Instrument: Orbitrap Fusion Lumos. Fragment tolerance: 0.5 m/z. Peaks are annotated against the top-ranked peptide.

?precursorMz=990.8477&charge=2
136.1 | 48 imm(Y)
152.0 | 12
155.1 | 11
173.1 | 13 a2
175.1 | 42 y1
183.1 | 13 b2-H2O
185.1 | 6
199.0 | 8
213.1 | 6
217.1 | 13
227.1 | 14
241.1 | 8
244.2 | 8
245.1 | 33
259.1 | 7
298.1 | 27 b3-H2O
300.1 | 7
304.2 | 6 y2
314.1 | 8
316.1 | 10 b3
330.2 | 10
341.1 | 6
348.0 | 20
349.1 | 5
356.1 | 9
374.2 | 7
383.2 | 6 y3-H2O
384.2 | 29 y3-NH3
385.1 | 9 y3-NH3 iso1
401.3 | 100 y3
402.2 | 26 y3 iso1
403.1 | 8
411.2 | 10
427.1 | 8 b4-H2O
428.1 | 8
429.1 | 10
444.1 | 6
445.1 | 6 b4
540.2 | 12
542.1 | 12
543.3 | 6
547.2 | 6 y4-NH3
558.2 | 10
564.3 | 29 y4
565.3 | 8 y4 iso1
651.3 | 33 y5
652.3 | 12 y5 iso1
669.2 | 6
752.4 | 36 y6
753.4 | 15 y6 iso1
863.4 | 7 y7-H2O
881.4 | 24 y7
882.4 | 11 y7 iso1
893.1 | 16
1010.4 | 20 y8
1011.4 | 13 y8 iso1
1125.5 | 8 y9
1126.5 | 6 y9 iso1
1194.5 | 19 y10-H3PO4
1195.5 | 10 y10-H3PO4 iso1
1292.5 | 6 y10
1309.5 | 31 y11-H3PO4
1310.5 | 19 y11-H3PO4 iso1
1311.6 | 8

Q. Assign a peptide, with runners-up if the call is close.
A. EADEEDS(+79.97)DEETSYPER - 99%

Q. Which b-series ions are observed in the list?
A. b3 and b4.

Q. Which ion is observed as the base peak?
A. m/z 401.3 represents y3, namely the last 3 residues (PER), charge 1+.

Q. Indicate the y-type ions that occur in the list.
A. y1, y2, y3, y4, y5, y6, y7, y8, y9 and y10.

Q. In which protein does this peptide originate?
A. Mitochondrial transcription rescue factor 1 (Mtres1, Q9CQF4), residues 100 to 115.